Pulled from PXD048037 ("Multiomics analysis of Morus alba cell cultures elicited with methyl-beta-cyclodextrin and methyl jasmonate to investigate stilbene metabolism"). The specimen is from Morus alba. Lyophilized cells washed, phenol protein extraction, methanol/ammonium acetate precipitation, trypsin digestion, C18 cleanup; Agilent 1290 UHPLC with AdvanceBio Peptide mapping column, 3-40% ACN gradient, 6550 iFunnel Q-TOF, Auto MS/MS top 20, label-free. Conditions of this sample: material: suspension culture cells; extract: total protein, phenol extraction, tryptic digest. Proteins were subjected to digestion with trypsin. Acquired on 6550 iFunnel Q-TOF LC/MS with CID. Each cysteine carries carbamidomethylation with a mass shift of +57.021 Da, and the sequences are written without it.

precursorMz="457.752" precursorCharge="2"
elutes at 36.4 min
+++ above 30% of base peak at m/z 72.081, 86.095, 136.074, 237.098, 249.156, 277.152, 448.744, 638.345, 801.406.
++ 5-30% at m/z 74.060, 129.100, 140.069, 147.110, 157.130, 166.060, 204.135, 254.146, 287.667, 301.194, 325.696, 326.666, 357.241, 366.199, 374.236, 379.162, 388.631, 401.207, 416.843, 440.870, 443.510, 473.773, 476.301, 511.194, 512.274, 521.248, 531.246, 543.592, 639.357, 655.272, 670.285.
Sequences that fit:
#1 LYTYNLK - 0.90
Modified residues: none
Share of listed intensity explained: 52%
Bond coverage: 4 of 6
From protein: Epidermis-specific secreted glycoprotein EP1 (L484_018656, W9SNF9)
Residues the ladder does not order: T3-Y4, N5-L6
Peak labels: 74.060 = imm(T), 86.095 = imm(L/I), 129.100 = y1-H2O, 136.074 = imm(Y), 147.110 = y1, 249.156 = a2, 277.152 = b2, 374.236 = y3, 401.207 = y6²⁺, 448.744 = parent-H2O²⁺, 638.345 = y5, 801.406 = y6